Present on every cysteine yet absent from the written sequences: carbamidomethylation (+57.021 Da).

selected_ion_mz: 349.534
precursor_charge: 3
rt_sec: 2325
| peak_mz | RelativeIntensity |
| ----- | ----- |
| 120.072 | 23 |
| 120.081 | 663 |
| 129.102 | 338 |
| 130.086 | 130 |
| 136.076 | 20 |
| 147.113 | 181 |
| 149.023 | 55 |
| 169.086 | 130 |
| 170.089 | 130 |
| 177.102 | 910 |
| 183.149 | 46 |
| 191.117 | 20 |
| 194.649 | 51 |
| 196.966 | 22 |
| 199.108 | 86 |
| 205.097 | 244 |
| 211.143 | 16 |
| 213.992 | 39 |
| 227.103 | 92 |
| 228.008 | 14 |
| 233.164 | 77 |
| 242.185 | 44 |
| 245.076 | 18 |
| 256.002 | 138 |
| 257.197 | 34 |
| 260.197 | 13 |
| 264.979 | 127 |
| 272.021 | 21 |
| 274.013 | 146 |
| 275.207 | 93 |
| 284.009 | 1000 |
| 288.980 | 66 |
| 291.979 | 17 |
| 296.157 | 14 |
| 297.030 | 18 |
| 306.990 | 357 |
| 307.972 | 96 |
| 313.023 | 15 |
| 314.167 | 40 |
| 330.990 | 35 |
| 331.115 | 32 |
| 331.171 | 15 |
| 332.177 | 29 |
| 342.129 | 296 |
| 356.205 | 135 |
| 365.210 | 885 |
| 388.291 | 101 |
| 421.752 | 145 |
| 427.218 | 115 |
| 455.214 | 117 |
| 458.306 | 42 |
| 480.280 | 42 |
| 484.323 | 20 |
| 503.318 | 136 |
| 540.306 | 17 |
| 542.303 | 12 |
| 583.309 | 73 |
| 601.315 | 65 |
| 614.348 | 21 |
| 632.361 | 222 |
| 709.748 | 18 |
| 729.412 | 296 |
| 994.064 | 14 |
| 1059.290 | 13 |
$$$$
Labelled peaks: 147.11 = y1 | 275.21 = y2 | 388.29 = y3 | 194.65 = y3 2+ | 503.32 = y4 | 632.36 = y5 | 729.41 = y6 | 365.21 = y6 2+ | 421.75 = y7 2+ | 205.10 = b2 | 129.10 = y1-H2O | 130.09 = y1-NH3 | 257.20 = y2-H2O | 614.35 = y5-H2O | 356.21 = y6-H2O 2+ | 177.10 = a2 | 183.15 = int LP-CO | 199.11 = int PE-CO | 211.14 = int LP | 227.10 = int PE | 242.19 = int IK | 245.08 = int ED | 342.13 = int PED | 455.21 = int LPED | 583.31 = int PEDIK | 120.08 = immonium F
Sequence: GFLPEDIKK
Chance of being right: 0.99
Modifications: none; Share of listed intensity explained: 64%; Protein: E3 ubiquitin-protein ligase PHF7 (PHF7, Q9BWX1); Position in protein: 80-88; Species: Homo sapiens

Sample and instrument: Sampled organism(s): Homo sapiens. The fragmentation method was HCD.